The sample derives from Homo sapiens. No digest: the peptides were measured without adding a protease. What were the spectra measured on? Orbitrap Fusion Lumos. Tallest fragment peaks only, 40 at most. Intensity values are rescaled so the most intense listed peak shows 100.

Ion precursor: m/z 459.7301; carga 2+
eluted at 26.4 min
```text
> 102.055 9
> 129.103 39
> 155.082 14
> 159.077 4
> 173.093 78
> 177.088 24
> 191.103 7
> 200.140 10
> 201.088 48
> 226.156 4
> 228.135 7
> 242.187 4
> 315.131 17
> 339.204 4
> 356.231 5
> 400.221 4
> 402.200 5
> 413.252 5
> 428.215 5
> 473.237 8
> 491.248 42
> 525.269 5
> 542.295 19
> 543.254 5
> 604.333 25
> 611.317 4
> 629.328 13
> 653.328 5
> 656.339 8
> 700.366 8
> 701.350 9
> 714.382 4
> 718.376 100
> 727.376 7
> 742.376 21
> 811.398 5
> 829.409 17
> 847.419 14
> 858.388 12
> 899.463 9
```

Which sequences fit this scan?
AENLKGESA
Match confidence: 99%
Runners-up: n/a

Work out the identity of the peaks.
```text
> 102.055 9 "immonium E"
> 129.103 39 "unknown"
> 155.082 14 "unknown"
> 159.077 4 "y2-H2O"
> 173.093 78 "a2"
> 177.088 24 "y2"
> 191.103 7 "unknown"
> 200.140 10 "int NL-CO"
> 201.088 48 "b2"
> 226.156 4 "unknown"
> 228.135 7 "int NL"
> 242.187 4 "int LK"
> 315.131 17 "b3"
> 339.204 4 "unknown"
> 356.231 5 "int NLK"
> 400.221 4 "a4"
> 402.200 5 "int KGES"
> 413.252 5 "int NLKG"
> 428.215 5 "b4"
> 473.237 8 "y5-H2O"
> 491.248 42 "y5"
> 525.269 5 "unknown"
> 542.295 19 "unknown"
> 543.254 5 "unknown"
> 604.333 25 "y6"
> 611.317 4 "unknown"
> 629.328 13 "unknown"
> 653.328 5 "unknown"
> 656.339 8 "unknown"
> 700.366 8 "y7-H2O"
> 701.350 9 "y7-NH3"
> 714.382 4 "a7"
> 718.376 100 "y7"
> 727.376 7 "unknown"
> 742.376 21 "b7"
> 811.398 5 "b8-H2O"
> 829.409 17 "b8"
> 847.419 14 "y8"
> 858.388 12 "unknown"
> 899.463 9 "unknown"
```

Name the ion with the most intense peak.
m/z 718.376 is assigned as y7, that is, the last 7 residues (NLKGESA), charge 1+.

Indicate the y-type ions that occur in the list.
y2, y5, y6, y7 and y8.

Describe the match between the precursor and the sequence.
Calculated m/z: 459.7300; error: +0.2 ppm.

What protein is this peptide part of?
Golgin subfamily A member 2 (GOLGA2, Q08379), residues 397 to 405.